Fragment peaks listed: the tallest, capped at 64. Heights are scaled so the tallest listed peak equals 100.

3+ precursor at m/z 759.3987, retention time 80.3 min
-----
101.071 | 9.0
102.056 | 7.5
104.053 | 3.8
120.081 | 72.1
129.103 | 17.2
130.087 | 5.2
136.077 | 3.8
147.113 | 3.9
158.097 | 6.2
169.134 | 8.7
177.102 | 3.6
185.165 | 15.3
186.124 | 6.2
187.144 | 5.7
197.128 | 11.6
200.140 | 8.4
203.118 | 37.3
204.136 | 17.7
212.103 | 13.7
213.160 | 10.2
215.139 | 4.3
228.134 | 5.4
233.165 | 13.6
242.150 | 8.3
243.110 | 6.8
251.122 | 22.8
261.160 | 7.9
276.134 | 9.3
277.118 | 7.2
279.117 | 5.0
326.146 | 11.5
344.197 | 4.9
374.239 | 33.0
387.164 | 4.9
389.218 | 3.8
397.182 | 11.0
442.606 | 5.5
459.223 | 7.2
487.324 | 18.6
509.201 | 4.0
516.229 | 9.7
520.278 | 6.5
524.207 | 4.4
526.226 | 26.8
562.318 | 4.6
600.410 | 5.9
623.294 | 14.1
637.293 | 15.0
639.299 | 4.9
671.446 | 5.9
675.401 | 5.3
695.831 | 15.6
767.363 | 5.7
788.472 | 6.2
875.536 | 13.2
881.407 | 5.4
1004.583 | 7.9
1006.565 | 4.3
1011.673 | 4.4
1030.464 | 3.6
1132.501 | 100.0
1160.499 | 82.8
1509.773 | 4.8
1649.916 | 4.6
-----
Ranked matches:
1) FMPNNAELQNIEGFALIGLGK, probability 90%
Modified residues: none
Calculated monoisotopic mass: 2275.1671 Da
Share of listed intensity explained: 39%
Bonds covered: 9 of 20
Peak labels: 147.11 [y1], 204.14 [y2], 374.24 [y4], 487.32 [y5], 600.41 [y6], 671.45 [y7], 875.54 [y9], 1004.58 [y10], 279.12 [b2], 129.10 [y1-H2O], 130.09 [y1-NH3], 186.12 [y2-H2O], 251.12 [a2], 228.13 [int(GLG)], 276.13 [int(GFA)], 326.15 [int(PNN)], 389.22 [int(GFAL)], 397.18 [int(PNNA)], 526.23 [int(PNNAE)], 101.07 [imm. Q], 102.06 [imm. E], 104.05 [imm. M], 120.08 [imm. F]

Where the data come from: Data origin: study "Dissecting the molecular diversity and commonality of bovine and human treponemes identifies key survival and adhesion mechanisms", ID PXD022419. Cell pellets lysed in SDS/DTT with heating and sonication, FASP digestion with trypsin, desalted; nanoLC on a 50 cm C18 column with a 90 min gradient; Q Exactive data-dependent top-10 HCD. Experimental condition: material: cell pellet. The sample was digested using trypsin. MS instrument: Q Exactive.